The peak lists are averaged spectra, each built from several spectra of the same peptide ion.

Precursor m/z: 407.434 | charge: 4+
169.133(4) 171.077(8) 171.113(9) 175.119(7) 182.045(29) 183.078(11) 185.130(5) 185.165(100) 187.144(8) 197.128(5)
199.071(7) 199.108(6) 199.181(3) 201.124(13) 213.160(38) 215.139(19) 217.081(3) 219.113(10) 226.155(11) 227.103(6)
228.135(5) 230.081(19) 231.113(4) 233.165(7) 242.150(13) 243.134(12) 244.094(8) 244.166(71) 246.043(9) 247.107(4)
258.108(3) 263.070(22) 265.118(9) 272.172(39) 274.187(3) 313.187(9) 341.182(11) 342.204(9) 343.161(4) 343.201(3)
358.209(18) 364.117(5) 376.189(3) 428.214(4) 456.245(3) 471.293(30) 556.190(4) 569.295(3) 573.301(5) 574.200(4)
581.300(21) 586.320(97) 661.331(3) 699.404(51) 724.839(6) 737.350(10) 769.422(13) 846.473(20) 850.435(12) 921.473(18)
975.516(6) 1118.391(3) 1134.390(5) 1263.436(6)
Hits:
1) DM[+15.9949]TC[+57.0215]QEFIDLNPK	secure, 99%
Formula: C68H107N17O25S2
Theoretical neutral mass: 1625.7065 Da
Explained intensity: 41%
Bonds covered: 9 of 12
Organism: Escherichia coli
Annotation: 199.071 [b2-CH4SO], 226.155 [y2-H2O], 244.166 [y2], 263.070 [b2], 341.182 [y3-NH3], 342.204 [int(IDL)], 343.161 [int(DLN)], 343.201 [int(IDL) 13C], 358.209 [y3], 364.117 [b3], 376.189 [int(FID)], 456.245 [int(IDLN)], 471.293 [y4], 569.295 [y5-NH3], 586.320 [y5], 699.404 [y6], 846.473 [y7], 975.516 [y8]

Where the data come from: The material is from Escherichia coli. Note that fragmentation was by HCD.